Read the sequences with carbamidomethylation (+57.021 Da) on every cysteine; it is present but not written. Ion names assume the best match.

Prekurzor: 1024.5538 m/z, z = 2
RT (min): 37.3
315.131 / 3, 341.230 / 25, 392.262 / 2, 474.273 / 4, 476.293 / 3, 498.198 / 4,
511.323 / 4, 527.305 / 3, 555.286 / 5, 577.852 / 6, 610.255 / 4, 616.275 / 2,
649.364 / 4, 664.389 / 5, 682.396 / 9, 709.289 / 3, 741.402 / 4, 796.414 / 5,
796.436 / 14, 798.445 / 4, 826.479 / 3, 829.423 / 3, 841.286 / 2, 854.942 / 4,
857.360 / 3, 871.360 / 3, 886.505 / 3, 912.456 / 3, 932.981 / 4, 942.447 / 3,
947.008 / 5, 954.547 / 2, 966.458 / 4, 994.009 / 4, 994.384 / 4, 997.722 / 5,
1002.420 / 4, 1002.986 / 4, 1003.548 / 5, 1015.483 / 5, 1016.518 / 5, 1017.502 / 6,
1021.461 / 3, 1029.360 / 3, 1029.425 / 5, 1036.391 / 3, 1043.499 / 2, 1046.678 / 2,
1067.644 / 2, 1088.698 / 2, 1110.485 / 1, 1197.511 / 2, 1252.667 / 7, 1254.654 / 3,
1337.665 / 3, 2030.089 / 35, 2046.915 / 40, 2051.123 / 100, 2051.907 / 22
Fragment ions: y5 (649.364) | y6 (796.436) | b3 (341.230) | b6 (682.396) | b11 (1252.667) | b6-H2O (664.389)
Best candidate: ALRPMLPTKEDFPYTIR, probable, 90%
Molecular formula: C94H150N24O25S
Calculated monoisotopic mass: 2047.0925 Da
Precursor error: +0.3 ppm
Backbone bonds with an ion: 4 of 16
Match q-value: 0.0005
Measured neutral mass: 2047.093 Da

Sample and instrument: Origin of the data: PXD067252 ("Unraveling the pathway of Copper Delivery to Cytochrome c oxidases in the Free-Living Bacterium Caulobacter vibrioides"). The origin of the sample is Caulobacter vibrioides NA1000. Sample details: strain: NA1000; material: whole cells. Proteins were proteolysed with trypsin. Acquisition was done on timsTOF Pro.